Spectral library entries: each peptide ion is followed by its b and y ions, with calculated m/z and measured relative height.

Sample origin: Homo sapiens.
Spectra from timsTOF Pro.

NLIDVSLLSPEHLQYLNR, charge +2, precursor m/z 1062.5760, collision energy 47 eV
BEGIN PEAKS
pk 289.162 48 "y2"
pk 341.218 69 "b3"
pk 402.246 92 "y3"
pk 456.245 44 "b4"
pk 555.314 83 "b5"
pk 565.309 41 "y4"
pk 642.346 100 "b6"
pk 693.368 62 "y5"
pk 755.430 56 "b7"
pk 806.452 41 "y6"
pk 868.514 57 "b8"
pk 943.511 55 "y7"
pk 955.546 67 "b9"
pk 1169.606 75 "y9"
pk 1256.638 33 "y10"
pk 1318.700 49 "b12"
pk 1369.722 50 "y11"
pk 1482.806 41 "y12"
pk 1569.838 47 "y13"
END PEAKS

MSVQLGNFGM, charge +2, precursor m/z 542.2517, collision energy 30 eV
BEGIN PEAKS
pk 318.148 75 "b3"
pk 446.207 63 "b4"
pk 525.213 60 "y5"
pk 616.312 64 "b6"
pk 638.297 100 "y6"
pk 877.424 33 "b8"
END PEAKS

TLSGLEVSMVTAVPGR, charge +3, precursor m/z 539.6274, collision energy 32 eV
BEGIN PEAKS
pk 329.193 49 "y3"
pk 359.193 23 "b4"
pk 428.262 61 "y4"
pk 499.299 39 "y5"
pk 600.346 100 "y6"
pk 601.319 30 "b6"
pk 658.356 26 "y13^2"
pk 699.415 35 "y7"
pk 700.388 28 "b7"
pk 758.414 26 "y15^2"
pk 787.420 20 "b8"
pk 830.455 29 "y8"
pk 917.487 47 "y9"
pk 918.460 10 "b9"
pk 1145.598 31 "y11"
END PEAKS

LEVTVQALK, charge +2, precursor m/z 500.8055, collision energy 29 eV
BEGIN PEAKS
pk 243.134 21 "b2"
pk 260.197 8 "y2"
pk 331.234 26 "y3"
pk 342.202 6 "b3"
pk 443.250 13 "b4"
pk 459.293 19 "y4"
pk 558.361 36 "y5"
pk 659.409 100 "y6"
pk 670.377 4 "b6"
pk 741.414 6 "b7"
pk 758.477 92 "y7"
pk 887.520 34 "y8"
END PEAKS

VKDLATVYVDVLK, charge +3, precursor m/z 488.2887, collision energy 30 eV
BEGIN PEAKS
pk 343.198 31 "b3"
pk 359.265 100 "y3"
pk 418.250 69 "y7^2"
pk 456.282 34 "b4"
pk 474.292 49 "y4"
pk 527.319 40 "b5"
pk 573.361 5 "y5"
pk 628.366 32 "b6"
pk 727.435 25 "b7"
pk 736.424 68 "y6"
pk 936.540 20 "y8"
pk 1104.594 4 "b10"
END PEAKS

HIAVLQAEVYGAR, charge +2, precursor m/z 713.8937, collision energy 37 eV
BEGIN PEAKS
pk 534.340 92 "b5"
pk 565.309 51 "y5"
pk 694.352 83 "y6"
pk 893.448 12 "y8"
pk 1006.532 56 "y9"
pk 1105.600 73 "y10"
pk 1176.637 100 "y11"
pk 1289.721 35 "y12"
END PEAKS

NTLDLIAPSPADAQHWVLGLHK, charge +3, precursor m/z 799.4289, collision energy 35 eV
BEGIN PEAKS
pk 284.172 42 "y2"
pk 329.182 40 "b3"
pk 397.256 54 "y3"
pk 444.209 27 "b4"
pk 454.277 21 "y4"
pk 557.293 30 "b5"
pk 666.430 26 "y6"
pk 670.377 69 "b6"
pk 736.394 47 "y13^2"
pk 741.414 21 "b7"
pk 779.910 28 "y14^2"
pk 828.436 33 "y15^2"
pk 863.955 100 "y16^2"
pk 920.497 29 "y17^2"
pk 977.039 39 "y18^2"
pk 1034.552 40 "y19^2"
pk 1117.626 20 "y9"
pk 1188.664 21 "y10"
END PEAKS

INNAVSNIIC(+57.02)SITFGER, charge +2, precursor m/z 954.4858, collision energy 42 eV
BEGIN PEAKS
pk 342.177 26 "b3"
pk 361.183 100 "y3"
pk 413.214 75 "b4"
pk 508.251 57 "y4"
pk 512.283 70 "b5"
pk 599.315 56 "b6"
pk 609.299 84 "y5"
pk 713.358 55 "b7"
pk 809.415 66 "y7"
pk 826.442 77 "b8"
pk 939.526 47 "b9"
pk 969.446 94 "y8"
pk 1082.530 68 "y9"
pk 1099.556 41 "b10"
pk 1195.614 7 "y10"
pk 1299.673 55 "b12"
pk 1309.657 26 "y11"
pk 1396.689 45 "y12"
END PEAKS

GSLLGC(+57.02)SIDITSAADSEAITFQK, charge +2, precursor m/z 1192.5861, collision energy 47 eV
BEGIN PEAKS
pk 275.171 88 "y2"
pk 422.240 58 "y3"
pk 523.287 89 "y4"
pk 588.281 69 "b6"
pk 636.372 77 "y5"
pk 675.313 68 "b7"
pk 707.409 72 "y6"
pk 788.397 48 "b8"
pk 836.451 20 "y7"
pk 903.424 37 "b9"
pk 923.483 100 "y8"
pk 1016.508 90 "b10"
pk 1038.510 54 "y9"
pk 1109.547 66 "y10"
pk 1117.556 39 "b11"
pk 1267.616 49 "y12"
pk 1275.625 52 "b13"
pk 1346.662 43 "b14"
pk 1368.664 28 "y13"
pk 1481.748 30 "y14"
pk 1596.775 55 "y15"
END PEAKS

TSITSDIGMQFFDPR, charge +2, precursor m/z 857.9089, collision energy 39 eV
BEGIN PEAKS
pk 387.199 62 "y3"
pk 490.251 75 "b5"
pk 681.336 62 "y5"
pk 775.383 100 "b8"
pk 809.394 83 "y6"
pk 997.456 46 "y8"
pk 1034.482 17 "b10"
pk 1312.599 40 "y11"
END PEAKS

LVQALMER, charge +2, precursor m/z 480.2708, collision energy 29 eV
BEGIN PEAKS
pk 435.202 53 "y3"
pk 548.286 64 "y4"
pk 619.323 58 "y5"
pk 747.382 100 "y6"
pk 846.450 68 "y7"
END PEAKS

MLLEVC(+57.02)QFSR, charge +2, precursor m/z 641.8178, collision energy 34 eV
BEGIN PEAKS
pk 245.132 100 "b2"
pk 262.151 96 "y2"
pk 358.216 96 "b3"
pk 487.258 77 "b4"
pk 537.278 98 "y4"
pk 697.309 56 "y5"
pk 796.377 82 "y6"
pk 925.420 26 "y7"
pk 1038.504 43 "y8"
pk 1151.588 58 "y9"
END PEAKS